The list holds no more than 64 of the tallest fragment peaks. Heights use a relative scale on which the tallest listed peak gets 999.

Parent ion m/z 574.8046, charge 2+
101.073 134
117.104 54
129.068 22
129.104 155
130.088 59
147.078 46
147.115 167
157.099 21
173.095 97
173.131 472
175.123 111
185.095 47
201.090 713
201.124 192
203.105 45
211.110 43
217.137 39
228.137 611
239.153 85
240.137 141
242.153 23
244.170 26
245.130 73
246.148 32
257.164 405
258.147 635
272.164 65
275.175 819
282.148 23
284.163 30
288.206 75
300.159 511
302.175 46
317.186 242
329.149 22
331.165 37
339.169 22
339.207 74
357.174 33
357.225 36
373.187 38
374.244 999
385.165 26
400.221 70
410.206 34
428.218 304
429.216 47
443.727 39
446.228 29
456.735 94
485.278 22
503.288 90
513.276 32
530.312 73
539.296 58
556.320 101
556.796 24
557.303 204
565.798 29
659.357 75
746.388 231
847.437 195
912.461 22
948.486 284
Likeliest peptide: SLTTSENQLR (99%)
Calculated mass: 1147.5833 Da; Mass error: +9.9 ppm; Explained intensity: 20%; Cleavages seen: 7 of 9; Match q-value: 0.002; Observed mass: 1147.595 Da
Peak assignments: y1 (175.123) | y2 (288.206) | y4 (530.312) | y5 (659.357) | y6 (746.388) | y7 (847.437) | y8 (948.486) | b2 (201.124) | b3 (302.175) | b3-H2O (284.163) | a2 (173.131) | prec-H2O^2 (565.798) | Q immonium (101.073)

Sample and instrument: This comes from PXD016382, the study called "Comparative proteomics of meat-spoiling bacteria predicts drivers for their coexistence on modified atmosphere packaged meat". The sample: material: bacterial cells; medium: meat simulation medium; time: exponential growth phase. Digestion enzyme: trypsin. The mass spectrometer used was Q Exactive HF-X, with HCD as the fragmentation method.